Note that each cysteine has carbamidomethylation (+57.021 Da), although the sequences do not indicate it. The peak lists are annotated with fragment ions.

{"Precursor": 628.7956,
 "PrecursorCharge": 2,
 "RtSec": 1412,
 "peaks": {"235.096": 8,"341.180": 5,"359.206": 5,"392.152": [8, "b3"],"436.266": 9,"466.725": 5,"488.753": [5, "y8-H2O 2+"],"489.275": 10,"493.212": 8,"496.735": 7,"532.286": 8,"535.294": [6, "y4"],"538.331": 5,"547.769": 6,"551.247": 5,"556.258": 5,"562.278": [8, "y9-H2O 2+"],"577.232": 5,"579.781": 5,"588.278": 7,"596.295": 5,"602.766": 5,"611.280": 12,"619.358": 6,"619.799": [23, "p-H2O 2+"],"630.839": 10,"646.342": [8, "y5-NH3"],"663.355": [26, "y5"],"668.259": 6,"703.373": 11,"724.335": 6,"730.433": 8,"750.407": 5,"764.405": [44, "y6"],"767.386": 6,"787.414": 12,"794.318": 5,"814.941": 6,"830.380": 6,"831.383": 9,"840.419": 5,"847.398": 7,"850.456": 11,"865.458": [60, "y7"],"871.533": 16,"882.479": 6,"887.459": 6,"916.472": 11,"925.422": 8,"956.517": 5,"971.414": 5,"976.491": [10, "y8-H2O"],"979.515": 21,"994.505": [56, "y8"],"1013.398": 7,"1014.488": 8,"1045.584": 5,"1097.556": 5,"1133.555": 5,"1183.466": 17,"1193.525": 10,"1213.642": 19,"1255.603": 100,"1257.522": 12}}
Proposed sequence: DFETTQNFVR
Estimated probability: 0.98
Mods: none
Molecular formula: C55H81N15O19
Monoisotopic mass: 1255.5833 Da
Mass error: -5.3 ppm
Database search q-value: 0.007
Precursor neutral mass: 1255.577 Da

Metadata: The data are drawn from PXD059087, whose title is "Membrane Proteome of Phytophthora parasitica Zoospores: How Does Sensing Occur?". The sample derives from Phytophthora nicotianae. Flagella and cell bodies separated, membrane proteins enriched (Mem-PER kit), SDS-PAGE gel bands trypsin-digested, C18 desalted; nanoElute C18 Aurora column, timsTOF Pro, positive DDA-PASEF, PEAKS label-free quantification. The sample: material: zoospore cell body membrane fraction; time: zoospore stage; medium: V8 liquid medium, then 2% water agar for 7 days, zoospores released in water; extract: membrane-enriched (Mem-PER), SDS-PAGE gel band in-gel tryptic digest. Protease for the digest: trypsin. For these measurements the instrument was timsTOF Pro.